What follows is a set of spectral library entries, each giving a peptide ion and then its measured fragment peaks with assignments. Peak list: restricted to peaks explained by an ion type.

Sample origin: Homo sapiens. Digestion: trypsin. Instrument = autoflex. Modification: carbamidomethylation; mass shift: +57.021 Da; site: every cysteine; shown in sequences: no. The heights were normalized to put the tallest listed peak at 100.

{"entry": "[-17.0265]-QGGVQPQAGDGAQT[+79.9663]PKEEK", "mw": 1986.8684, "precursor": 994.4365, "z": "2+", "msms": [[297.153, 59, "a4"], [325.148, 28, "b4"], [354.177, 13, "int(QPQ)"], [387.186, 13, "y3-H2O"], [453.205, 40, "b5"], [469.201, 20, "int(PQAGD)"], [630.341, 71, "y5"], [678.323, 41, "b7"], [713.374, 12, "y6-H3PO4"], [719.351, 50, "y14-H3PO4++"], [749.344, 16, "b8"], [768.338, 100, "y14++"], [910.410, 11, "y17++"], [921.406, 10, "b10"], [945.452, 60, "prec-H3PO4++"], [985.436, 10, "prec-H2O++"], [985.938, 17, "prec-NH3++"], [1067.460, 20, "y9"], [1182.505, 9, "y10"], [1310.554, 14, "y12"]]}
Probability correct: 0.99